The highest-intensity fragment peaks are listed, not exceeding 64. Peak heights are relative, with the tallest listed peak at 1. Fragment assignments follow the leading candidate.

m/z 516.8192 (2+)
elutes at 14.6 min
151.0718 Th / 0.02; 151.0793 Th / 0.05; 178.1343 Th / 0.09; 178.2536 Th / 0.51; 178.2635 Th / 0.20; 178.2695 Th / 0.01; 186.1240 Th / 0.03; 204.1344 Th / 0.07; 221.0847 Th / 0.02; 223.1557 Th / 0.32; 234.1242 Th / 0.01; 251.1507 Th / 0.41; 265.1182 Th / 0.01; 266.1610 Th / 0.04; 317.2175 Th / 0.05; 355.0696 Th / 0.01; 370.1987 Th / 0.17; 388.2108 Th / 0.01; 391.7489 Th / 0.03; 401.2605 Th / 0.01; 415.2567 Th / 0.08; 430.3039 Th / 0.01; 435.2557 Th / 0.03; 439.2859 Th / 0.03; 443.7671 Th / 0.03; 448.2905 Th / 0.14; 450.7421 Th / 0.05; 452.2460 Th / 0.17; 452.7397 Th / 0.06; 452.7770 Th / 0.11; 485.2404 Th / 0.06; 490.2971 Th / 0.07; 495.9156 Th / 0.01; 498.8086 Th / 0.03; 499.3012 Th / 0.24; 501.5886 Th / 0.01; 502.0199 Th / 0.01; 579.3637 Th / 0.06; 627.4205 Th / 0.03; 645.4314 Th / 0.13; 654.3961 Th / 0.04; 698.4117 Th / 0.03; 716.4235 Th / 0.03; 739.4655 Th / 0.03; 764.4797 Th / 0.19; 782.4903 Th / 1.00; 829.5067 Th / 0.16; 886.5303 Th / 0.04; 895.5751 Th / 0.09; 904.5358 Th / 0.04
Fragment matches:
- 186.1240: y2-18
- 204.1344: y2
- 223.1557: a2
- 251.1507: b2
- 266.1610: internal HK
- 317.2175: y3
- 370.1987: b3-18
- 388.2108: b3
- 391.7489: y7^2
- 415.2567: b7^2
- 430.3039: y4
- 435.2557: b8-17^2
- 439.2859: y8-18^2
- 443.7671: b8^2
- 448.2905: y8^2
- 627.4205: y6-18
- 645.4314: y6
- 698.4117: b6-18
- 716.4235: b6
- 764.4797: y7-18
- 782.4903: y7
- 829.5067: b7
- 886.5303: b8
- 895.5751: y8
Proposed peptide: HIHKSLIGK
Confidence: very strong
Modifications: none; Molecular formula: C47H81N15O11; Calculated monoisotopic mass: 1031.6240 Da; Precursor mass error: -0.1 ppm; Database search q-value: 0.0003; Stretches of unproven order: K4-S5

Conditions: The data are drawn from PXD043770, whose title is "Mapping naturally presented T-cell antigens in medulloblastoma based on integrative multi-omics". Sample: Homo sapiens. The peptides were measured without protease digestion. MS/MS on Orbitrap Fusion Lumos, fragmentation by CID.